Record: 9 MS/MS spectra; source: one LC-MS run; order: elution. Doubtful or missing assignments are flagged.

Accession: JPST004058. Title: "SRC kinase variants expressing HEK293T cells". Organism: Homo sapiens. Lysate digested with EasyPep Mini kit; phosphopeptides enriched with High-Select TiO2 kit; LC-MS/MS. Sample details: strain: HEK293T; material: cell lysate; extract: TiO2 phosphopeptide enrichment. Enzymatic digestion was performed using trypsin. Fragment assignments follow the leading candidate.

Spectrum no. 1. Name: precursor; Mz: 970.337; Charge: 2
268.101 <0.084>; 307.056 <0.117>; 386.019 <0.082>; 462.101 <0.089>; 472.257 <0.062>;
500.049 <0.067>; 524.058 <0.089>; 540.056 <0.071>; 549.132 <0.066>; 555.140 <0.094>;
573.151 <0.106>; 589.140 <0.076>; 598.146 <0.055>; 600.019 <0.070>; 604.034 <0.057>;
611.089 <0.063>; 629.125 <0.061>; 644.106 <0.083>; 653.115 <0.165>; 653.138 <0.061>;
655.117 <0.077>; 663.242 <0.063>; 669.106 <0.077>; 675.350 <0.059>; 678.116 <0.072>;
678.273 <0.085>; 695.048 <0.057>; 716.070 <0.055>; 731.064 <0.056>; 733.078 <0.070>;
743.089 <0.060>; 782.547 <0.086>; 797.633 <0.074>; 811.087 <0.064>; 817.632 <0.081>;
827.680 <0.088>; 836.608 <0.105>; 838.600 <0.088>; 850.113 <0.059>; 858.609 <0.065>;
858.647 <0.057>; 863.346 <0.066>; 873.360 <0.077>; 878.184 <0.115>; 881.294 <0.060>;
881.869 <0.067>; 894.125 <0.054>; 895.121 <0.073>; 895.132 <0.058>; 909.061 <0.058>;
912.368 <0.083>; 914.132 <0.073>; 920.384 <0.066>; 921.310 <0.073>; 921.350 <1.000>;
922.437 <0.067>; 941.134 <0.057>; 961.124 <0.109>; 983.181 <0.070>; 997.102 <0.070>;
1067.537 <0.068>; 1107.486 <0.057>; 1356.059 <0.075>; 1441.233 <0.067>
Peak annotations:
prec-H3PO4++ 921.350
y4-NH3 472.257
y6 675.350
Assignment: GS[Phospho]GS[Phospho]EQEGEDEEGGERK
Assignment confidence: 0.60
Observed mass: 1938.659 Da

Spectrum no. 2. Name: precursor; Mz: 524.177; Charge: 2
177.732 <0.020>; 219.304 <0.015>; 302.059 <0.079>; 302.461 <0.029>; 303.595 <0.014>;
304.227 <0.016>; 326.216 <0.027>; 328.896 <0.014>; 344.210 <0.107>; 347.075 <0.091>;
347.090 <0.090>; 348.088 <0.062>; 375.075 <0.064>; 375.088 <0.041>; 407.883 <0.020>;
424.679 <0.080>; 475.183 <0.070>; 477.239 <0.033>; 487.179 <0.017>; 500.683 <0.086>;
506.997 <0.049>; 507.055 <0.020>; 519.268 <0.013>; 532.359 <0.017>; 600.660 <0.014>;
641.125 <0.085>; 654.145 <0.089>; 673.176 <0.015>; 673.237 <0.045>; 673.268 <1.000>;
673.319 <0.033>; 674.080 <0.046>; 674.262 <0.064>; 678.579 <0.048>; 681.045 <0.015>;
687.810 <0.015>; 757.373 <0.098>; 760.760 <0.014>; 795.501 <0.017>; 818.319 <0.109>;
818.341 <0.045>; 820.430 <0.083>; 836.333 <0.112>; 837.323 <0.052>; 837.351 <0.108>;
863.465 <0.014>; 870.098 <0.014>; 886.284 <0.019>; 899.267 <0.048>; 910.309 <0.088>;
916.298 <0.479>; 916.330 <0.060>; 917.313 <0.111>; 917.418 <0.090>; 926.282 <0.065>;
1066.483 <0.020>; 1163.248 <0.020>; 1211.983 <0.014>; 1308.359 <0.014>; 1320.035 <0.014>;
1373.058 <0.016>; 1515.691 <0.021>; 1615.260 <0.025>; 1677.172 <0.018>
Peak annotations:
y5 673.268
y6 916.298
prec-H3PO4++ 475.183
b2 375.075
y6-NH3 899.267
Assignment: MY[Phospho]SY[Phospho]PAR
Assignment confidence: 0.40
Not ruled out: MY[Phospho]S[Phospho]YPAR, probability 0.05
Observed mass: 1046.339 Da

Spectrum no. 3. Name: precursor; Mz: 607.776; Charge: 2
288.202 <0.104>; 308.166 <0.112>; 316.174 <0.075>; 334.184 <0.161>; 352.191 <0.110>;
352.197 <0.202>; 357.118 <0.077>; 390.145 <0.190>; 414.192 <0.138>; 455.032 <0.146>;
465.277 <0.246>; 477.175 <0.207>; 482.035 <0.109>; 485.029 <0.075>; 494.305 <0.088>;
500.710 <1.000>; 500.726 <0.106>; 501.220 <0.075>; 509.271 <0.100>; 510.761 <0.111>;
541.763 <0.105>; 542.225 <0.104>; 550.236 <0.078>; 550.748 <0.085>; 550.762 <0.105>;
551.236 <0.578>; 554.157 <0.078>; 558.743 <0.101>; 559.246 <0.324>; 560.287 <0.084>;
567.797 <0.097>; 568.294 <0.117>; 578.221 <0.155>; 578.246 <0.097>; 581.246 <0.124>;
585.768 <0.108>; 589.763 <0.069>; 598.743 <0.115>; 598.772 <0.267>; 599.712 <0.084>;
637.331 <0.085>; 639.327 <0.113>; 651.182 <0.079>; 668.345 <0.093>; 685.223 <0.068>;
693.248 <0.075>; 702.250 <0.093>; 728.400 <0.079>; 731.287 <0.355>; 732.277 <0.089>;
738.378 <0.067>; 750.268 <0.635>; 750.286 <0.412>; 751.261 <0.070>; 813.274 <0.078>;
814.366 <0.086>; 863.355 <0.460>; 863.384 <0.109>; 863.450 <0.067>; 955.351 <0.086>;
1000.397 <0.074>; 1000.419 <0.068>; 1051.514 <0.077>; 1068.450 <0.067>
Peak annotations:
y8++ 500.710
y6 750.268
y9++ 551.236
y7 863.355
prec-H2O++ 598.772
b4 465.277
y3 477.175
b3 352.197
y2 390.145
b3-H2O 334.184
y4 578.221
y9-H2O++ 542.225
b6 637.331
y5 693.248
y8 1000.419
b7 738.378
b9 1068.450
Assignment: ITHIGDTSY[Phospho]K
Assignment confidence: 0.99
Explained intensity: 47%
Protein match: Zinc finger protein 430 (ZNF430, Q9H8G1)
Observed mass: 1213.537 Da

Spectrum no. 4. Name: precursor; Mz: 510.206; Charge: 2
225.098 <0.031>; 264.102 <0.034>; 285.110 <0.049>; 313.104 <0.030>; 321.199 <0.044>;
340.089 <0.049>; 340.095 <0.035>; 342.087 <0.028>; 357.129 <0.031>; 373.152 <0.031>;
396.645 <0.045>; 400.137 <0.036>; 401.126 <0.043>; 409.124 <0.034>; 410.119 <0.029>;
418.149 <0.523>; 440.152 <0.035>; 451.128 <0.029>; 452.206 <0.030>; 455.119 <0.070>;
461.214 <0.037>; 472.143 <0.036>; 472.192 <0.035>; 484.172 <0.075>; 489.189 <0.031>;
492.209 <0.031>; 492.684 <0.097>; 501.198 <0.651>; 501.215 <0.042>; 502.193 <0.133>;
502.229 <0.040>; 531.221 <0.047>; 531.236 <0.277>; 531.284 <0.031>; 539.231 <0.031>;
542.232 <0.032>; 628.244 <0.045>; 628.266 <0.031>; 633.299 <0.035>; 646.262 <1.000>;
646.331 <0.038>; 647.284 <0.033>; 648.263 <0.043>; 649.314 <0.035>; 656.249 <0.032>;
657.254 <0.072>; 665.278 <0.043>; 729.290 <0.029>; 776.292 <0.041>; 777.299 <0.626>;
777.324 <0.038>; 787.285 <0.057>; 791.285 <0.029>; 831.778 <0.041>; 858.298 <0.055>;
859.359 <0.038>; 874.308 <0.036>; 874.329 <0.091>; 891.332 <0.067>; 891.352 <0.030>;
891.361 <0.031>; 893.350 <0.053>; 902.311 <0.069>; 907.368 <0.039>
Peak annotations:
y4 646.262
prec-H2O++ 501.198
y5 777.299
y2 418.149
y3 531.236
y4-H2O 628.244
y2-NH3 401.126
prec-H3PO4++ 461.214
y2-H2O 400.137
b4-NH3 472.143
y6-NH3 874.308
b3-NH3 357.129
b2-H2O 225.098
y6 891.352
Assignment: QNMDIY[Phospho]R
Assignment confidence: 0.99
Explained intensity: 60%
Protein match: RNA-binding protein 5 (RBM5, P52756)
Observed mass: 1018.397 Da

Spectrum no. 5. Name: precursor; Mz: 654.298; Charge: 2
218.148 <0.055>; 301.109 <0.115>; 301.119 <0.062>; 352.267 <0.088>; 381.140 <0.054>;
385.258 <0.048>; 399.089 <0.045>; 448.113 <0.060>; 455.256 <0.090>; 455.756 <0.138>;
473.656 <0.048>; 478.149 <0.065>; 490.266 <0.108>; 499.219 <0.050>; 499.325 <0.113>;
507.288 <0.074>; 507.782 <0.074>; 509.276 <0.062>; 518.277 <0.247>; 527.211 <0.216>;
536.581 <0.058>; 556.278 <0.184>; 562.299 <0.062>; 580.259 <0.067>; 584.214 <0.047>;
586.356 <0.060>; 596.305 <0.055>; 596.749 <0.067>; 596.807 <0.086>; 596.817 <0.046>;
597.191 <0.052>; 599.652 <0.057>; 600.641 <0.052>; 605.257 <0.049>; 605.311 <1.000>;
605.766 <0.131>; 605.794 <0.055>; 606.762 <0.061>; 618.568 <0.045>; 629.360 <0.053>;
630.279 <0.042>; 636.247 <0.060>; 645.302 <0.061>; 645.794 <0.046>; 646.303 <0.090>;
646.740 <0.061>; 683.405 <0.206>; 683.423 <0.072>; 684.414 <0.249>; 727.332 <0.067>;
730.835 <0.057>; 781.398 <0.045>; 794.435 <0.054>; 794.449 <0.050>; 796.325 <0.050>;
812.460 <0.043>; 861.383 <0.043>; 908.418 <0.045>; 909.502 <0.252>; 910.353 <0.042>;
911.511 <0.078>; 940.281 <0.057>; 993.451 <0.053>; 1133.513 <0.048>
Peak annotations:
prec-H3PO4++ 605.311
y9 909.502
y11-H3PO4++ 518.277
b6-H3PO4 527.211
y7 683.405
b4-H3PO4 301.109
y5 499.325
y9++ 455.256
prec-H2O++ 645.302
y6 586.356
y2 218.148
y8-H2O 794.435
y11 1133.513
prec-NH3++ 645.794
b4 399.089
y8 812.460
Assignment: SSGS[Phospho]PEPSPAIAK
Assignment confidence: 0.95
Explained intensity: 44%
Protein match: DDB1- and CUL4-associated factor 15 (DCAF15, Q66K64)
Observed mass: 1306.581 Da

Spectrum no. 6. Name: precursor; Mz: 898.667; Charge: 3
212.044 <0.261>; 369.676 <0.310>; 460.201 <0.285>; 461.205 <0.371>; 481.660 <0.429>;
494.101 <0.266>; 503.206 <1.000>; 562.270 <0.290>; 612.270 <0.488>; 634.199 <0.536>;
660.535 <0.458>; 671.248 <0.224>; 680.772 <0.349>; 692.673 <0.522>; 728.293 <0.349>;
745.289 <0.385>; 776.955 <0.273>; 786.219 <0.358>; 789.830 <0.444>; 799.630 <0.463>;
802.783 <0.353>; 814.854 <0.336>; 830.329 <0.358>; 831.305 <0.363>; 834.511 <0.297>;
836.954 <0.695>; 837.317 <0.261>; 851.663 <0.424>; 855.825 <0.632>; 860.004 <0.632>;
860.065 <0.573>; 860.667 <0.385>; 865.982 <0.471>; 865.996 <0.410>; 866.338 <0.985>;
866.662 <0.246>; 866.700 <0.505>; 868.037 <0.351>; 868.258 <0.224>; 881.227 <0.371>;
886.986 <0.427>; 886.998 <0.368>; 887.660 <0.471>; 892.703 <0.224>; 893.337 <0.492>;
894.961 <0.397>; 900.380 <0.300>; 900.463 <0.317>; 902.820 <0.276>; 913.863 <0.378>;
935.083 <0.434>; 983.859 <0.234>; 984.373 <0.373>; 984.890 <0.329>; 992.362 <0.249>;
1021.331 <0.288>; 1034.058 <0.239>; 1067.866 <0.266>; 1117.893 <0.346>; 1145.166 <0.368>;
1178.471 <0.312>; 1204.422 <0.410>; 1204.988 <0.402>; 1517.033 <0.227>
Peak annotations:
prec-H3PO4+++ iso1 866.338
prec-H3PO4+++ 865.996
y19++ 1117.893
y10 1178.471
y6-H3PO4++ 369.676
b5 460.201
y17++ 983.859
Assignment: VSTGDTS[Phospho]PC[Carbamidomethyl]GTEEDSSPAS[Phospho]PMHER
Assignment confidence: 0.25
Not ruled out: VSTGDTS[Phospho]PC[Carbamidomethyl]GTEEDSS[Phospho]PASPMHER, probability 0.10; VSTGDTS[Phospho]PC[Carbamidomethyl]GTEEDS[Phospho]SPASPMHER, probability 0.05
Observed mass: 2692.979 Da

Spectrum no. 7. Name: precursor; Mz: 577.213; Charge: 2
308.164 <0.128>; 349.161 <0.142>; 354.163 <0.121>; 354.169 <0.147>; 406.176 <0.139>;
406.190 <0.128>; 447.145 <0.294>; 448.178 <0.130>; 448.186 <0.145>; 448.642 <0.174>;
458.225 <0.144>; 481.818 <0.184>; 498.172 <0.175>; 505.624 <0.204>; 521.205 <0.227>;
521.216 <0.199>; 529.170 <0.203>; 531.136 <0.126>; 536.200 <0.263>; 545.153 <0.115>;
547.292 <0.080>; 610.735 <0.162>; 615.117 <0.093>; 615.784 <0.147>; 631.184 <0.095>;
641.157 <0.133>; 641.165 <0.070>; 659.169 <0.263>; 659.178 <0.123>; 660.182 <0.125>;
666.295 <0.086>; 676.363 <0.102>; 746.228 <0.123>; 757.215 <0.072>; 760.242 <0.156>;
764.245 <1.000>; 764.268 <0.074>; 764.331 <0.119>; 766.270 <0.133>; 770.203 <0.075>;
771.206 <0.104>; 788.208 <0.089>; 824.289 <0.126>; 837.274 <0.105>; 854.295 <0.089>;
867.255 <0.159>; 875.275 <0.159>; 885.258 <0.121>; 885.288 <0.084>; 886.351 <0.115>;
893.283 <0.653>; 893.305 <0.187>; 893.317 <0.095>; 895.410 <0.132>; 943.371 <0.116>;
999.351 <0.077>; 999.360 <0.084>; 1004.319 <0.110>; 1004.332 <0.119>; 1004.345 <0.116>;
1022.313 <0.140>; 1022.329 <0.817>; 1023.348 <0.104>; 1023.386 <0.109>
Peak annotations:
b7 764.245
b9 1022.329
b8 893.283
b8++ 447.145
b6 521.205
b8-H2O 875.275
b4 349.161
b5 406.190
b7-H2O 746.228
b9-H2O 1004.319
Assignment: HPGGGDY[Phospho]EEL
Assignment confidence: 0.98
Explained intensity: 34%
Protein match: Rab-like protein 6 (RABL6, Q3YEC7)
Observed mass: 1152.411 Da

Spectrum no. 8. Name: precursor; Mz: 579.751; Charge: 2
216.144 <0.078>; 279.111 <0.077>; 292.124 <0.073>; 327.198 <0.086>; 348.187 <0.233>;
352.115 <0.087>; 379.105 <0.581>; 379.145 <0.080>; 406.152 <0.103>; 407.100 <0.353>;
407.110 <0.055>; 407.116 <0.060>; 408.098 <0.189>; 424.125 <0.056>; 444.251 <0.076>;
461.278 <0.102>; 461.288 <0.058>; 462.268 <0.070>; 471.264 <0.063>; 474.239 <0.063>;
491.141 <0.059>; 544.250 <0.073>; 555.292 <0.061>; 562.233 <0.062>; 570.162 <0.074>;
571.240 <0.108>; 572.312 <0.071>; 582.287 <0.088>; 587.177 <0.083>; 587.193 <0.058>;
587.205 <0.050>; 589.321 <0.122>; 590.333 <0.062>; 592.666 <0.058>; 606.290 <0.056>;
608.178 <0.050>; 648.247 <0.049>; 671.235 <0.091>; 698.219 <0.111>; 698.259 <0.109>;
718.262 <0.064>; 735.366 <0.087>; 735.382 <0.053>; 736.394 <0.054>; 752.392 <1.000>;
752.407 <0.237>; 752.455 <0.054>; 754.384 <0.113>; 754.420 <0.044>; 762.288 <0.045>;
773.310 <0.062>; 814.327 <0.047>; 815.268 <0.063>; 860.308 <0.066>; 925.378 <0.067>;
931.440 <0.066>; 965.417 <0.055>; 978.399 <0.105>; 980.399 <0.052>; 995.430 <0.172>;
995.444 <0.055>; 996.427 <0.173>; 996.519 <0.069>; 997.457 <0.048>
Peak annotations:
y6 752.392
a2 379.105
b2 407.100
y3 348.187
y7 iso1 996.427
y7 995.430
y5 589.321
b4 698.219
prec-NH3++ 571.240
y7-NH3 978.399
y4 461.278
y6-NH3 735.366
y4-NH3 444.251
b3 570.162
Assignment: YY[Phospho]YQLNSK
Assignment confidence: 0.90
Not ruled out: Y[Phospho]YYQLNSK, probability 0.05
Explained intensity: 48%
Protein match: E3 SUMO-protein ligase CBX4 (CBX4, O00257)
Observed mass: 1157.487 Da

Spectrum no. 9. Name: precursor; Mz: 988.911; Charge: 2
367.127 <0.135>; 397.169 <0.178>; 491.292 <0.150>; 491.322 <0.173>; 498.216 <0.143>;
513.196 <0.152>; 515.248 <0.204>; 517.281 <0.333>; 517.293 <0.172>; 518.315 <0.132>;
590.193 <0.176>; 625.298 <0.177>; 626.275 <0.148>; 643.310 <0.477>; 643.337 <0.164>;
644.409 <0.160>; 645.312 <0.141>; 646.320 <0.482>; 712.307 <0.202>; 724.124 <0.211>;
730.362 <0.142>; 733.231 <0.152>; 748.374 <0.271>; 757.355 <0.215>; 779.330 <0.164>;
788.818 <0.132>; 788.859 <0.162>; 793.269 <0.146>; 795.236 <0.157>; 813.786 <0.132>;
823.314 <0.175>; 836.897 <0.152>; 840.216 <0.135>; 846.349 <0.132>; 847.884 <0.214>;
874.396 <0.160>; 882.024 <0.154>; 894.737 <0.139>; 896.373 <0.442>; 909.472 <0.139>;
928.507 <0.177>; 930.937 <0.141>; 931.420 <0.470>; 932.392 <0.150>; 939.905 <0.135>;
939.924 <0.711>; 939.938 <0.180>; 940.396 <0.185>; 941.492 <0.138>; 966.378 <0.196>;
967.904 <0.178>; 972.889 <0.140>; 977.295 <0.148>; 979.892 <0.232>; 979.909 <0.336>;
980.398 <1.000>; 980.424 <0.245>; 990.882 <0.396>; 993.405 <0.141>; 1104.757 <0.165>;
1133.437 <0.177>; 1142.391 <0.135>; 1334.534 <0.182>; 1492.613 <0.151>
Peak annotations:
prec-NH3++ 980.398
prec-H3PO4++ 939.924
b6 643.310
b9 931.420
y15++ 896.373
prec-H2O++ 979.909
y6 748.374
b7 757.355
b5 515.248
y11 1334.534
b6-H2O 625.298
y9 1133.437
y13-H2O++ 779.330
b6-NH3 626.275
b5-NH3 498.216
y6-H2O 730.362
Assignment: NATDLQNSSMS[Phospho]EEELTK
Assignment confidence: 0.65
Not ruled out: NATDLQNSS[Phospho]MSEEELTK, probability 0.20
Protein match: Peroxisomal biogenesis factor 19 (PEX19, P40855)
Observed mass: 1975.807 Da